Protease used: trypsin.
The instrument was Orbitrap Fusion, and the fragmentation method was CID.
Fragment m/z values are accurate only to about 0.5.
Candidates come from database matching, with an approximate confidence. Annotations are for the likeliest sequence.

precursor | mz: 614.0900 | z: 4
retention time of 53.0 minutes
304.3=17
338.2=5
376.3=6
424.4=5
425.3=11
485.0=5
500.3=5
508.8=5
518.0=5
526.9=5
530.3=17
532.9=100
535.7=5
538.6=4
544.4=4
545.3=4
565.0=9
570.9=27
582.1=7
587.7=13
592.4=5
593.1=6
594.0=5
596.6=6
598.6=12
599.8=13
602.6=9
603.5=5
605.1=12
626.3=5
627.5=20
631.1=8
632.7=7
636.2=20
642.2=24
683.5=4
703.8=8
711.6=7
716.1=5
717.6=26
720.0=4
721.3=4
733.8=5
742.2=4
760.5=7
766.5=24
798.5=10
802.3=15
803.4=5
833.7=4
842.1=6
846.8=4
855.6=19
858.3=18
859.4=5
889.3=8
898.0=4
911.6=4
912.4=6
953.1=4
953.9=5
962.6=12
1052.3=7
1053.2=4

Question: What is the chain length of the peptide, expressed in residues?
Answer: Its length is 17 residues.

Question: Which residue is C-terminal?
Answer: R = arginine.

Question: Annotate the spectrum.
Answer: 304.3 y2 | 530.3 y4 | 532.9 b10 3+ | 570.9 b11 3+ | 592.4 y10 2+ | 631.1 y5 | 636.2 b7 2+ or b13-H2O 3+ | 642.2 b13 3+ | 703.8 y16 3+ | 717.6 b15 3+ | 798.5 b10 2+ | 855.6 b11 2+ | 858.3 y7 | 859.4 y7 iso1 | 962.6 b13 2+

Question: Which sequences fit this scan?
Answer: [+229.1629]-DK[+229.1629]SPVREPIDNLTPEER
Probability: 98%
Not ruled out: none in contention

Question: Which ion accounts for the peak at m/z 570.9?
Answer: Identity of m/z 570.9: b11 3+ - the first 11 residues (DKSPVREPIDN), charge 3+.